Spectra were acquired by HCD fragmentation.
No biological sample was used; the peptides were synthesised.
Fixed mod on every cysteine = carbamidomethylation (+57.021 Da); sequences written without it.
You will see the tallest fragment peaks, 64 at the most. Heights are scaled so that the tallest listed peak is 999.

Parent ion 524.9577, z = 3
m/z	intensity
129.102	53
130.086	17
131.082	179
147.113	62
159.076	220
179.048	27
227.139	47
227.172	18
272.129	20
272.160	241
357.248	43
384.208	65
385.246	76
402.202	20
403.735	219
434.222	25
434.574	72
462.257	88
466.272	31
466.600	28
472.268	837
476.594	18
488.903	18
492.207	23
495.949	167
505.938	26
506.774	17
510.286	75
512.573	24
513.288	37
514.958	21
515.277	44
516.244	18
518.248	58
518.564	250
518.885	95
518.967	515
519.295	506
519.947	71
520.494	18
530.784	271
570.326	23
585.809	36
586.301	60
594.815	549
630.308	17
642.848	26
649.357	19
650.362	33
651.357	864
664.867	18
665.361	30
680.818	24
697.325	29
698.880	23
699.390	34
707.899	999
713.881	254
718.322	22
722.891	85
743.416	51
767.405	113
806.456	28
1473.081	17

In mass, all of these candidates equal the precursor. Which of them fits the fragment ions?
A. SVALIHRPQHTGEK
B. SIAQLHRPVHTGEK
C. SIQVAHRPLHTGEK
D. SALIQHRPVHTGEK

Option D.

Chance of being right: 99%
Fragment ions:
* 129.102 = y1-H2O
* 130.086 = y1-NH3
* 131.082 = a2
* 147.113 = y1
* 159.076 = b2
* 272.160 = b3
* 357.248 = a4
* 384.208 = y7++
* 385.246 = b4
* 403.735 = b7++
* 434.222 = y4
* 434.574 = y11+++
* 462.257 = y8++
* 472.268 = y12+++
* 495.949 = y13+++
* 530.784 = y9++
* 570.326 = b10++
* 585.809 = y10-H2O++
* 586.301 = y10-NH3++
* 594.815 = y10++
* 642.848 = y11-NH3++
* 649.357 = b12++
* 650.362 = b6
* 651.357 = y11++
* 699.390 = y12-NH3++
* 707.899 = y12++
* 713.881 = b13++
* 743.416 = y13++
* 767.405 = y7
* 806.456 = b7